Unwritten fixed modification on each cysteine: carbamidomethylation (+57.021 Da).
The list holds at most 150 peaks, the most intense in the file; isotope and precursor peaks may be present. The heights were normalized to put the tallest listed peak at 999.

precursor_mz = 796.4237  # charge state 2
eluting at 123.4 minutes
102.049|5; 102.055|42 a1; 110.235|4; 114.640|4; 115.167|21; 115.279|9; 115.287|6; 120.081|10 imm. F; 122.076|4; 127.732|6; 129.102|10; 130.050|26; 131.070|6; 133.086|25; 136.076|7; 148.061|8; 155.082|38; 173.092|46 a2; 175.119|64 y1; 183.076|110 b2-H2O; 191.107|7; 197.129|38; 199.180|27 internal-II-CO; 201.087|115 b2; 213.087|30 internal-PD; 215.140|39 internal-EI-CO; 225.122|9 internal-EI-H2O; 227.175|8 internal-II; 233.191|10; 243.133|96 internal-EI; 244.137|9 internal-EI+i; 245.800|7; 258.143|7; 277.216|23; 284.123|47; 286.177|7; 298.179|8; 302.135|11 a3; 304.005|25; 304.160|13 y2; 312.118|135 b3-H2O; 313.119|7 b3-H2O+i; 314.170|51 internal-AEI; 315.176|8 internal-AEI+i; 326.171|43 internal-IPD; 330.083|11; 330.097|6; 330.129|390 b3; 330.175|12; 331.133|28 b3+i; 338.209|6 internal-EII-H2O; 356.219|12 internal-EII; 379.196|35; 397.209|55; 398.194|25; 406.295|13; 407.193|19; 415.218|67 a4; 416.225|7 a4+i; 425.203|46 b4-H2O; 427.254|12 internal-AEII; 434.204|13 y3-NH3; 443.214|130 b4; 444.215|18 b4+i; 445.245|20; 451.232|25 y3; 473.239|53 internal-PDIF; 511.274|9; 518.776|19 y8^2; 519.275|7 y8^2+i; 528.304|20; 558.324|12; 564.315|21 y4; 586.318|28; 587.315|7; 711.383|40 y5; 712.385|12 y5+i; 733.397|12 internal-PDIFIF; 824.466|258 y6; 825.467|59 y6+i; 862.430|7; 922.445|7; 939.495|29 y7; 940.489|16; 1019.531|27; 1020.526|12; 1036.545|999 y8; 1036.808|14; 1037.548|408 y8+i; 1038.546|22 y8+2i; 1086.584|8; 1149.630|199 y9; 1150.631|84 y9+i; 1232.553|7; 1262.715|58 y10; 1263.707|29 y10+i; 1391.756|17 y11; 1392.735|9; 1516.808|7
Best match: EAEIIPDIFIFER - 99%
Calculated monoisotopic mass: 1590.8294 Da | Precursor error: +2.2 ppm | Matched intensity: 84% | Protein match: RNA polymerase factor sigma-54 (rpoN, A0AAI8MKL6) | Residues: 224-236 | Species: Helicobacter cinaedi | Precursor neutral mass: 1590.833 Da

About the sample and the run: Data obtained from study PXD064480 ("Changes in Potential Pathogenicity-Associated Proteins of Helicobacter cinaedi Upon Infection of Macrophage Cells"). The origin of the sample is Helicobacter cinaedi CCUG 18818 = ATCC BAA-847. Sample details: strain: ATCC BAA-847. The digesting enzyme was trypsin. MS instrument: Q Exactive HF.